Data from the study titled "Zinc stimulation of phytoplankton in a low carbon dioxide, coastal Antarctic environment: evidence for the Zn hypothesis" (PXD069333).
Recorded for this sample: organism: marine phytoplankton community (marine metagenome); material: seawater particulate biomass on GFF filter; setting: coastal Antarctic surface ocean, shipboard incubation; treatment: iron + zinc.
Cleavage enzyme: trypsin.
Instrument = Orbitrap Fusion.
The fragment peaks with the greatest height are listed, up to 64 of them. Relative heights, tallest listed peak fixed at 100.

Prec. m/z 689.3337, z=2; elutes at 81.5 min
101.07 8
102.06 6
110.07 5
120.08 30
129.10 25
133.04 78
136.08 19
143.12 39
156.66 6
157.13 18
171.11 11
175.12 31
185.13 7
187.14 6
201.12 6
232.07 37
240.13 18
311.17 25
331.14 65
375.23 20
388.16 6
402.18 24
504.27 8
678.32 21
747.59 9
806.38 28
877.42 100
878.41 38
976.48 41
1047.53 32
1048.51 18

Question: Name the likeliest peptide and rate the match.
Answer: GLC(+57.02)AVAQC(+71.04)ESLR
Posterior probability: 90%

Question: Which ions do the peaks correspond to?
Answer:
- y7, 877.42
- immonium C(cam), 133.04
- b3, 331.14
- y8, 976.48
- a2, 143.12
- C(+57.02)A internal, 232.07
- y9, 1047.53
- y1, 175.12
- y6, 806.38
- b4, 402.18
- y5, 678.32
- y3, 375.23
- b2, 171.11
- immonium Q, 101.07
- y4, 504.27
- SL internal, 201.12
- immonium E, 102.06